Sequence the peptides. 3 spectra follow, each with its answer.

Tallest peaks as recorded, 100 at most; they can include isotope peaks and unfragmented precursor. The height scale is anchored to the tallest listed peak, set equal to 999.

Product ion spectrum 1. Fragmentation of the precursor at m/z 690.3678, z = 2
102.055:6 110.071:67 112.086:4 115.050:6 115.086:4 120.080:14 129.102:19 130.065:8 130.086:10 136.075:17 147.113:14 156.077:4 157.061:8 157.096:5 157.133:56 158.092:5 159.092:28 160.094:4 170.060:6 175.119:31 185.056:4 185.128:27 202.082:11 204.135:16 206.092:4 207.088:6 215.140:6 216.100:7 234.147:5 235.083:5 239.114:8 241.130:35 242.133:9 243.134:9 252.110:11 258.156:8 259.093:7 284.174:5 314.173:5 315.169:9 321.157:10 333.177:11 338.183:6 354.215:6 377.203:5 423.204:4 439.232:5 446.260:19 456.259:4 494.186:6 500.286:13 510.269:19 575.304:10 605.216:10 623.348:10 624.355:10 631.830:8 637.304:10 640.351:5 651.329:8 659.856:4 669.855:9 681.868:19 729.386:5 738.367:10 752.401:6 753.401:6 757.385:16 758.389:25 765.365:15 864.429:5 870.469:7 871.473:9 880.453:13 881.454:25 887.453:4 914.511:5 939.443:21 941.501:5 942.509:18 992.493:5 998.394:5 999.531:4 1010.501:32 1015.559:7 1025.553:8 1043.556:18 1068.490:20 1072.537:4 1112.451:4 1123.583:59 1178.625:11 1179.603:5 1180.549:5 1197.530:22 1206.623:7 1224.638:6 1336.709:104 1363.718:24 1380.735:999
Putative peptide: TRLEQEIATYR, probability 0.90
Calculated mass: 1378.7205 Da
Cleavages seen: 8 of 10
What each peak is: b2-NH3 (241.130) | y1 (175.119) | y4 (510.269) | imm(Y) (136.075) | b6 (757.385) | y7 (880.453) | b4 (500.286) | y2-NH3 (321.157) | y5 (623.348) | b2-NH3+i (242.133) | b2 (258.156) | b7 (870.469) | y2 (338.183) | imm(E) (102.055) | y6 (752.401) | b3-NH3 (354.215) | y1-NH3 (158.092) | b8 (941.501) | a6 (729.386) | y3 (439.232) | imm(R-NH3) (112.086)

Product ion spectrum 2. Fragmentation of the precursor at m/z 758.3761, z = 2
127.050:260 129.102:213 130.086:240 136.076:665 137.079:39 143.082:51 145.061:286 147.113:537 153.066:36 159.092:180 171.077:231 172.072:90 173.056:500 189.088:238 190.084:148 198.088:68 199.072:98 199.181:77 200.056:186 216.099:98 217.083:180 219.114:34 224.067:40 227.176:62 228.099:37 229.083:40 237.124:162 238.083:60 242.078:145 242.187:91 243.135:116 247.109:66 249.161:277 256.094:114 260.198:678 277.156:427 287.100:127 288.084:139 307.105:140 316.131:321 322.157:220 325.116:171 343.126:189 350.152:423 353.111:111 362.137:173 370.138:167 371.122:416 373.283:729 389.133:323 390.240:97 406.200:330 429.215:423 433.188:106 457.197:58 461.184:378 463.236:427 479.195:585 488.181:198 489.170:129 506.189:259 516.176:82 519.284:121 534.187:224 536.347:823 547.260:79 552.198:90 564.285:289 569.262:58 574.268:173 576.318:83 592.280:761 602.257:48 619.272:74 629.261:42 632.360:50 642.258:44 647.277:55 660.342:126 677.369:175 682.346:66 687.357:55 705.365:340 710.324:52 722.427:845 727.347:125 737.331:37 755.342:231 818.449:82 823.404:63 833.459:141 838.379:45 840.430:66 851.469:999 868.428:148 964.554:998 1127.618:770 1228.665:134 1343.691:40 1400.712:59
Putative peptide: DGDTEKGQPSRPTK, probability 0.90
Calculated mass: 1514.7325 Da
Cleavages seen: 5 of 13
Organism: Homo sapiens
What each peak is: y10 (1127.618) | y1 (147.113) | b2 (173.056) | b4-H2O (371.122) | b4 (389.133) | a2 (145.061) | y1-NH3 (130.086) | y1-H2O (129.102) | b3 (288.084) | y11 (1228.665) | y13 (1400.712) | y12 (1343.691)

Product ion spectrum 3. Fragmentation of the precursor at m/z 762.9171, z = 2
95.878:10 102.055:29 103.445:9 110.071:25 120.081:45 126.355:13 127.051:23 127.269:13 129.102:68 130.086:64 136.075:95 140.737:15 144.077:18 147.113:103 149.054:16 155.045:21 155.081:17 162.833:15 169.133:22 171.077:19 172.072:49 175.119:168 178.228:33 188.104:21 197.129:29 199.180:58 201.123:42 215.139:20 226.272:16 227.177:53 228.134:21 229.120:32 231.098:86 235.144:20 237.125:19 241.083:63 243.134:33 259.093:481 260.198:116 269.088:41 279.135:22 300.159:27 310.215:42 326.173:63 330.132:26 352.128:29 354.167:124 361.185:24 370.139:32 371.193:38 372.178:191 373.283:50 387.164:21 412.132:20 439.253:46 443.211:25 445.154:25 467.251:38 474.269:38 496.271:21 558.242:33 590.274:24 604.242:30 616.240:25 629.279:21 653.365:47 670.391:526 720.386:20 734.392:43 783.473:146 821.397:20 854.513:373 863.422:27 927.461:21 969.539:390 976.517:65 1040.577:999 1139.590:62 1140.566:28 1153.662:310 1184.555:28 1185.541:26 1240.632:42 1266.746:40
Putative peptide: EELIADALPVLADR, probability 0.99
Calculated mass: 1523.8195 Da
Cleavages seen: 10 of 13
Organism: Homo sapiens
What each peak is: y10 (1040.577) | y6 (670.391) | b2 (259.093) | y9 (969.539) | y8 (854.513) | y11 (1153.662) | b3 (372.178) | y1 (175.119) | y7 (783.473) | b3-H2O (354.167) | a2 (231.098) | b2-H2O (241.083) | int LI-CO (199.180) | int LI (227.177) | y6-NH3 (653.365) | int LPV (310.215) | y12 (1266.746) | y4 (474.269) | b4-H2O (467.251) | int IADA (371.193) | int EL (243.134) | int PV (197.129) | a1 (102.055) | int IAD (300.159) | y3 (361.185) | int PV-CO (169.133) | int EL-CO (215.139)

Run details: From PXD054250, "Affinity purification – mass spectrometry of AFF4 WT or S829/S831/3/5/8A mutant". The sample analysed here came from Homo sapiens. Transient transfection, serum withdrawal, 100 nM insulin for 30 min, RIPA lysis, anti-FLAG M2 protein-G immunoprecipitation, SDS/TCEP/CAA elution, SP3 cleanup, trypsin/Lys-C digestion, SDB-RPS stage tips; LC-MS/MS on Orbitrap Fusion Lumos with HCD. Protease for the digest: trypsin. Mass spectrometer used: Orbitrap Fusion Lumos. Charge deconvolution was applied to those fragments whose charge was readable.